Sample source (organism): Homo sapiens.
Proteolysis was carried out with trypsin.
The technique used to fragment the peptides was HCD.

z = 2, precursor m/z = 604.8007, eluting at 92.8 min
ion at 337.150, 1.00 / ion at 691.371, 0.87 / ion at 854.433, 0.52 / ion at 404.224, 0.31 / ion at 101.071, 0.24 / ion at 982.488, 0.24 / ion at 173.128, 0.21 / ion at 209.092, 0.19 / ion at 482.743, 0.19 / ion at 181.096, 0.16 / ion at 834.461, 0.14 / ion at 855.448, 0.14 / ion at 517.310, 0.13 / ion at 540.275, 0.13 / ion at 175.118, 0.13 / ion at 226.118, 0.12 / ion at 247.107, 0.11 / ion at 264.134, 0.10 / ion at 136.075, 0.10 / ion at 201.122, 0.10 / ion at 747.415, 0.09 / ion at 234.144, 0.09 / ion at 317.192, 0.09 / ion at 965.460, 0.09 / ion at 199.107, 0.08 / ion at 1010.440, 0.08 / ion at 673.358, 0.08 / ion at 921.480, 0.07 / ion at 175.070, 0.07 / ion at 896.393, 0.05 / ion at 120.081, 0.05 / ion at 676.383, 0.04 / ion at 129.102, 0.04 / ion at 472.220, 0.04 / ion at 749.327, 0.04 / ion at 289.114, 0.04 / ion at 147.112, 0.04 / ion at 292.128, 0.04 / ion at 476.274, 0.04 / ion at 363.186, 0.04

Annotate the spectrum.
- y1 +R, 175.118
- y3 +AA, 317.192
- y4 +S, 404.224
- y5 +L, 517.310
- y7 +SS, 691.371
- y8 +Y, 854.433
- y9 +Q, 982.488
- y10 2+ +P, 540.275
- y7-H2O, 673.358
- y9-NH3, 965.460
- y9-H2O 2+, 482.743
- b2-H2O, 209.092
- b3-H2O, 337.150
- a2, 199.107
- int. SL-CO, 173.128
- int. SS, 175.070
- int. SL, 201.122
- int. PQ, 226.118
- int. QY-CO, 264.134
- int. QY, 292.128
- Q immonium, 101.071
- Y immonium, 136.075

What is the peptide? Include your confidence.
EPQYSSLSAAR (99%)

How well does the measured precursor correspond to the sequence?
Calc. m/z 604.7989, error +2.9 ppm.

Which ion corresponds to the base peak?
The peak at m/z 337.150 is assigned to b3-H2O, which represents the first 3 residues (EPQ), charge 1+ after loss of water.

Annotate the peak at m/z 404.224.
The peak at m/z 404.224 is assigned to y4, which represents the last 4 residues (SAAR), charge 1+.